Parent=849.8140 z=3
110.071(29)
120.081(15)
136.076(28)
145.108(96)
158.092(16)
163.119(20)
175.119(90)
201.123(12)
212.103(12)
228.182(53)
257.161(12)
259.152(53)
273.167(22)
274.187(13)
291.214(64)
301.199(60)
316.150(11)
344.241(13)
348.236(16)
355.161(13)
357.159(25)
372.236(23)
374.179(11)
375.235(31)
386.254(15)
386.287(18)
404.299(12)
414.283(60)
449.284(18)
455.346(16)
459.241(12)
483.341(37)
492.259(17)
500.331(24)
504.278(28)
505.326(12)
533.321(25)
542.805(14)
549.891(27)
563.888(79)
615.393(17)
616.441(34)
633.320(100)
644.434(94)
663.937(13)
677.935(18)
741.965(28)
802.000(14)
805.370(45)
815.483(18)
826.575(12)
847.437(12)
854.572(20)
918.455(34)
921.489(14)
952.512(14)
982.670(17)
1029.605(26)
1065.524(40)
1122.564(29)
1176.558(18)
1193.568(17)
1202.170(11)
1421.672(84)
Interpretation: (itraq4)-NLK(itraq4)PIK(itraq4)PMQFLGDEETVR
Posterior probability: 0.99
Other candidates: -
PTMs: an iTRAQ 4-plex tag on the N-terminus, an iTRAQ 4-plex tag on K3 and an iTRAQ 4-plex tag on K6
Formula: C106[13C]9H191N28[15N]3O31S
Mass error: -2.1 ppm
Intensity explained: 59%
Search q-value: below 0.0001
Source protein: Phosphoglycerate mutase 1 (Pgam1, Q9DBJ1)
Protein positions: 223-240
Protein's organism: Mus musculus
Measured neutral mass: 2546.420 Da
Fragment annotation:
110.071(29) n/a
120.081(15) F immonium
136.076(28) n/a
145.108(96) cleaved tag
158.092(16) y1-NH3+
163.119(20) n/a
175.119(90) y1+
201.123(12) int TV
212.103(12) n/a
228.182(53) n/a
257.161(12) y2-NH3+
259.152(53) b1+
273.167(22) n/a
274.187(13) y2+
291.214(64) n/a
301.199(60) n/a
316.150(11) n/a
344.241(13) a2+
348.236(16) n/a
355.161(13) n/a
357.159(25) int PMQ
372.236(23) b2+
374.179(11) n/a
375.235(31) y3+
386.254(15) n/a
386.287(18) int LK(itraq4)
404.299(12) n/a
414.283(60) n/a
449.284(18) n/a
455.346(16) n/a
459.241(12) n/a
483.341(37) int LK(itraq4)P
492.259(17) n/a
500.331(24) n/a
504.278(28) y4+
505.326(12) n/a
533.321(25) n/a
542.805(14) n/a
549.891(27) n/a
563.888(79) b6++
615.393(17) n/a
616.441(34) a3+
633.320(100) y5+
644.434(94) b3+
663.937(13) n/a
677.935(18) b8++
741.965(28) b9++
802.000(14) n/a
805.370(45) y7+
815.483(18) n/a
826.575(12) a5+
847.437(12) y13++
854.572(20) b5+
918.455(34) y8+
921.489(14) n/a
952.512(14) y15++
982.670(17) n/a
1029.605(26) n/a
1065.524(40) y9+
1122.564(29) n/a
1176.558(18) y10-NH3+
1193.568(17) n/a
1202.170(11) n/a
1421.672(84) y12+

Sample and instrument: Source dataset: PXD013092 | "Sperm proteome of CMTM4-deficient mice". Derived from Mus musculus. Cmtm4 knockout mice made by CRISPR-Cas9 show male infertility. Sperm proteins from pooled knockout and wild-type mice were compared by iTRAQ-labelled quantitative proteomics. Sample conditions: material: sperm; itraq mix: Cmtm4 knockout and wild type. Digest: trypsin. Recorded on Q Exactive.